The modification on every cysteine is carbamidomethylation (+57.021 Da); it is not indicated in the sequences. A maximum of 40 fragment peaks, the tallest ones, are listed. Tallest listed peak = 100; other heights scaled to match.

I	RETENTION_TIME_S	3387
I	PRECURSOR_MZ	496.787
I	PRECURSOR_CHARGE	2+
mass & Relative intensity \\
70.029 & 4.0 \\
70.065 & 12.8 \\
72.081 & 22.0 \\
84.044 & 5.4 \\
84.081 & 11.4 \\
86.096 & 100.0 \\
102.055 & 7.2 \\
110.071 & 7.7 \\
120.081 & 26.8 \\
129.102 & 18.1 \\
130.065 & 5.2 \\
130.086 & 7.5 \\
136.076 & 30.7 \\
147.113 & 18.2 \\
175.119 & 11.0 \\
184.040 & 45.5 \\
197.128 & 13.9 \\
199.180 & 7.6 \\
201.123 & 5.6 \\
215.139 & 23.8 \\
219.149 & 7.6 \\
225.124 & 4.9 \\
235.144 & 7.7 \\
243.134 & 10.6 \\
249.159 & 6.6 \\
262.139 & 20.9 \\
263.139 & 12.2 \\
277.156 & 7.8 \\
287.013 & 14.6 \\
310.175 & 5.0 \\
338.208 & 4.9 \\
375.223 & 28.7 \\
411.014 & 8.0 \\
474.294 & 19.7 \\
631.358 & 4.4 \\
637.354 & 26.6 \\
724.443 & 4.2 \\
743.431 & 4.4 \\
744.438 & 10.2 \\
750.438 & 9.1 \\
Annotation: y1 147.11 | y2 262.14 | y3 375.22 | y4 474.29 | y5 637.35 | y6 750.44 | b2 243.13 | y1-H2O 129.10 | y1-NH3 130.09 | y5-H2O^2 310.18 | b2-H2O 225.12 | b3-H2O 338.21 | a1 102.06 | a2 215.14 | internal-YV-CO 235.14 | internal-IY-CO 249.16 | internal-YV 263.14 | internal-IY 277.16 | immonium V 72.08 | immonium E-H2O 84.04 | immonium K-NH3 84.08 | immonium L/I 86.10 | immonium Y 136.08
Ranked matches: {"ELIYVLDK": "99%"}
Backbone bonds with an ion: 6 of 7; Protein match: Complement component C9 (C9, P02748); Position in protein: 357-364; Organism: Homo sapiens; Peptide ends: one end was not made by the enzyme

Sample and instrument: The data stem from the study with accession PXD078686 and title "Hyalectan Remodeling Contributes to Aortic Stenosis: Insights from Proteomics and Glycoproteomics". Organism of origin: Homo sapiens. Digestion protease: trypsin. Fragmentation was carried out by HCD, with Q Exactive HF as the instrument.